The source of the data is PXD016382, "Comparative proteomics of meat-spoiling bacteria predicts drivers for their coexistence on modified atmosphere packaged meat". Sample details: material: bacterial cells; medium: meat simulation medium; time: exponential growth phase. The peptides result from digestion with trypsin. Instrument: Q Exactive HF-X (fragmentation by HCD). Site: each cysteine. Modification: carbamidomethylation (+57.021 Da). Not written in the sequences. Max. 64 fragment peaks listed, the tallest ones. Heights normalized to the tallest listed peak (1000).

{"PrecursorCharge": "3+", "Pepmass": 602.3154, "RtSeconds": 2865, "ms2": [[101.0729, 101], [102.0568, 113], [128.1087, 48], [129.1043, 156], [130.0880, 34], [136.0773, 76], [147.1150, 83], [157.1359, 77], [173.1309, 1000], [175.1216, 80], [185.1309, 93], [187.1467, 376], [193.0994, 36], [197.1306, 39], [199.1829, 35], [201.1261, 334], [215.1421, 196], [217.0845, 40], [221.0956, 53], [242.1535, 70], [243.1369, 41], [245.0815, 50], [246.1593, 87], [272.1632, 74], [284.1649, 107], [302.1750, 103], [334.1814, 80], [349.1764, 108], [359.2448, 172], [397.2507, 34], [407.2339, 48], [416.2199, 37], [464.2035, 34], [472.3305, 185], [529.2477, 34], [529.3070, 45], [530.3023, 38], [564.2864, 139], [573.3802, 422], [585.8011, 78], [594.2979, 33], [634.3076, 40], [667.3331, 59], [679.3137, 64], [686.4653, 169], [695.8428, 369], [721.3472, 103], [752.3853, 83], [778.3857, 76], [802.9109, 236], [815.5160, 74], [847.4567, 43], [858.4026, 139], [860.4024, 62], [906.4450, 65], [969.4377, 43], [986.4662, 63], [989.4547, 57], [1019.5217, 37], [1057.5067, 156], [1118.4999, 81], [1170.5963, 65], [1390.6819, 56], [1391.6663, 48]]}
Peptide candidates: {"TVTIGYLAQHSGLDSDK": "99%"}
Calculated mass: 1803.9003 Da | Precursor mass error: +13.3 ppm | Bonds covered: 13 of 16 | Precursor neutral mass: 1803.924 Da
Fragment ions: y1 at 147.1150, y3 at 349.1764, y4 at 464.2035, y6 at 634.3076, y7 at 721.3472, y8 at 858.4026, y9 at 986.4662, y10 at 1057.5067, y11 at 1170.5963, y11^2 at 585.8011, y12^2 at 667.3331, y13 at 1390.6819, y13^2 at 695.8428, y14^2 at 752.3853, y15^2 at 802.9109, b2 at 201.1261, b3 at 302.1750, y1-H2O at 129.1043, y1-NH3 at 130.0880, y9-NH3 at 969.4377, b3-H2O at 284.1649, b4-H2O at 397.2507, a2 at 173.1309, LA-CO internal at 157.1359, LA internal at 185.1309, TI-CO internal at 187.1467, GY-CO internal at 193.0994, TI-H2O internal at 197.1306, TI internal at 215.1421, GY internal at 221.0956, TIG internal at 272.1632, IGY internal at 334.1814, Q immonium at 101.0729, Y immonium at 136.0773
Likely co-fragmented peptide: TGKELSEDEELTILAR (3+, m/z 601.99): y1 at 175.1216, y2 at 246.1593, y3 at 359.2448, b4 at 416.2199, y4 at 472.3305, b5 at 529.3070, y5 at 573.3802, y6 at 686.4653, b9 at 989.4547, b10 at 1118.4999